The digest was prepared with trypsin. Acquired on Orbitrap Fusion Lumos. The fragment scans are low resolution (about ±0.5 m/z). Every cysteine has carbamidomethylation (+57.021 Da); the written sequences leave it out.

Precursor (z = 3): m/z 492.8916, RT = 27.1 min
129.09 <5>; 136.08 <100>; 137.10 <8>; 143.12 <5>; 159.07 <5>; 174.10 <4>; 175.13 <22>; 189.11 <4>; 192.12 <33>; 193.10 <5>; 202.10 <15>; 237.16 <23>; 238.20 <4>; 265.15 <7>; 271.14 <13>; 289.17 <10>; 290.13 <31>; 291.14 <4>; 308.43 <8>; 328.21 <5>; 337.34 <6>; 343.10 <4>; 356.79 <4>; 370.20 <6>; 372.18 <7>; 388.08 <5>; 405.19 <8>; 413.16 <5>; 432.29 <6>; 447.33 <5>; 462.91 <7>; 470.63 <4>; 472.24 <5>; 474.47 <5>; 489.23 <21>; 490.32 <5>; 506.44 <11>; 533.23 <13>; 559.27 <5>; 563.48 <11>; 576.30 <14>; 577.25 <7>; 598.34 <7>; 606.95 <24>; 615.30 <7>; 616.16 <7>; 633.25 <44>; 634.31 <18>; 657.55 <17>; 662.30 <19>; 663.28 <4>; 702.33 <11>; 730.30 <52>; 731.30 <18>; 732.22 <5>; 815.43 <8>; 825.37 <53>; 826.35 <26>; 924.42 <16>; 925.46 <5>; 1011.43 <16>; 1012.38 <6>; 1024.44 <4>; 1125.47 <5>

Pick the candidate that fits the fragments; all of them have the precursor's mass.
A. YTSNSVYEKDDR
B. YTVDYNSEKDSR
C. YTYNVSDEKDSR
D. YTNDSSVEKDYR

A fits best. Match counts for b and y ions: 17 for A, 6 for B, 6 for C and 7 for D.

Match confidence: 99%
Fragment assignments: 136.08 imm(Y), 175.13 y1, 237.16 a2, 265.15 b2, 290.13 y2, 405.19 y3, 413.16 y6^2, 462.91 y7^2, 506.44 y8^2, 533.23 y4, 563.48 y9^2, 606.95 y10^2, 657.55 y11^2, 662.30 y5, 663.28 y5 M+1, 815.43 b7, 825.37 y6, 826.35 y6 M+1, 924.42 y7, 925.46 y7 M+1, 1011.43 y8, 1012.38 y8 M+1, 1125.47 y9